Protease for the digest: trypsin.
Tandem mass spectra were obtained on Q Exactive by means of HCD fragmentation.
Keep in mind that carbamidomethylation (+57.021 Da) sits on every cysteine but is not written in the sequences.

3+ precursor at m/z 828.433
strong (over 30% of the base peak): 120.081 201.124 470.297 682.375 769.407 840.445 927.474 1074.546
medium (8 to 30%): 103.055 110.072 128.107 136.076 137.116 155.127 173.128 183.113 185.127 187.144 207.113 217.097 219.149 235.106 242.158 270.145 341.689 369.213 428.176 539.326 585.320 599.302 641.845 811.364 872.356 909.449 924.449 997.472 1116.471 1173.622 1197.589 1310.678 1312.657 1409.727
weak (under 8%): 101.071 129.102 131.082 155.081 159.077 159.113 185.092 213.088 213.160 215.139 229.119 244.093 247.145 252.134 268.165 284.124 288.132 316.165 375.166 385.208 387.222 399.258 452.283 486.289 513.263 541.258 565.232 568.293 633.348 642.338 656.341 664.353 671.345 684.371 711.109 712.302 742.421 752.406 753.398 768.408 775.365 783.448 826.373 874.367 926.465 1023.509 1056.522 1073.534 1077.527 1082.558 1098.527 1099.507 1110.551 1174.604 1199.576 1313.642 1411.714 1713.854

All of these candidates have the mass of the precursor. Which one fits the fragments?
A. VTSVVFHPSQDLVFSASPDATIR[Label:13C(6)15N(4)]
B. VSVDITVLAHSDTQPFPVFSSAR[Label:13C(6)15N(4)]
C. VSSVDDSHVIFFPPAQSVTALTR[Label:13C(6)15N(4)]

VTSVVFHPSQDLVFSASPDATIR[Label:13C(6)15N(4)] (A). How many b and y ions match? 22 for A, 1 for B and 3 for C.

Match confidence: very high
Fragment matches: immonium Q (101.071) | immonium H (110.072) | immonium F (120.081) | int(SA-CO) (131.082) | int(SA) (159.077) | a2+ (173.128) | b2-H2O+ (183.113) | int(PS) (185.092) | y1+ (185.127) | int(TI-CO) (187.144) | b2+ (201.124) | int(FS-CO) (207.113) | int(PD) (213.088) | int(LV) (213.160) | int(TI) (215.139) | int(FS-H2O) (217.097) | int(VF-CO) (219.149) | int(DL) (229.119) | int(FS) (235.106) | int(QD) (244.093) | int(VF) (247.145) | b3-H2O+ (270.145) | int(PDA) (284.124) | y6++ (341.689) | b4-H2O+ (369.213) | y7++ (385.208) | b4+ (387.222) | y3+ (399.258) | int(PSQD) (428.176) | y4-H2O+ (452.283) | y4+ (470.297) | b5+ (486.289) | int(PSQDL) (541.258) | y5-NH3+ (568.293) | y5+ (585.320) | b11++ (599.302) | b6+ (633.348) | y6-H2O+ (664.353) | y6+ (682.375) | b7-H2O+ (752.406) | y7+ (769.407) | y8+ (840.445) | y9-H2O+ (909.449) | y9+ (927.474) | y10-H2O+ (1056.522) | y10+ (1074.546) | b10+ (1082.558) | y11+ (1173.622) | b11+ (1197.589) | b12+ (1310.678) | b13+ (1409.727) | y16+ (1713.854)